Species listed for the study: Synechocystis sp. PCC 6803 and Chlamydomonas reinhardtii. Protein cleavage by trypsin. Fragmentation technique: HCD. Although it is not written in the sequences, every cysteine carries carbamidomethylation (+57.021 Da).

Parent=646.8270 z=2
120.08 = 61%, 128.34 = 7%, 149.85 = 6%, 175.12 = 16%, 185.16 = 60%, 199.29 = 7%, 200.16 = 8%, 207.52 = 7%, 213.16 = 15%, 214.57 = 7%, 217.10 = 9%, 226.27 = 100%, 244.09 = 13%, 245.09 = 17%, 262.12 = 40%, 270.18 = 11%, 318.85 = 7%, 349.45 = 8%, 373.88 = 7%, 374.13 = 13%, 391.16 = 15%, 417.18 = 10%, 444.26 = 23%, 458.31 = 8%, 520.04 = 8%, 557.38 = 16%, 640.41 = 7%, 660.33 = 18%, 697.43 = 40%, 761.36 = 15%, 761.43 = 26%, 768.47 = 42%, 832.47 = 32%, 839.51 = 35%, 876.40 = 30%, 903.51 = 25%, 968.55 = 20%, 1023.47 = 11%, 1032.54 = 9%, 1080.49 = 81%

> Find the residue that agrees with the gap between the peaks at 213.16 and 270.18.
The separation is 57.02, consistent with glycine (G) at residue mass 57.02.

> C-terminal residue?
R, arginine.

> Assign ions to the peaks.
mz,ion
175.12,y1
444.26,y4
660.33,y6
876.40,y8
1023.47,y9
1080.49,y10
213.16,b2
270.18,b3
185.16,a2
120.08,imm F

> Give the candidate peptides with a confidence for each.
1) LVGFDTSEPTAR (confidence 99%)

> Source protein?
Glycerol-3-phosphate dehydrogenase [NAD(+)] (A0A0B5KYA7, Chlamydomonas reinhardtii), residues 226 to 237 (shared; other genes: 1).

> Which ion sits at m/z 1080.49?
At m/z 1080.49: y10, corresponding to the last 10 residues (GFDTSEPTAR), charge 1+.

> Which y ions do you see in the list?
y1, y4, y6, y8, y9 and y10.

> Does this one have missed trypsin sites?
No.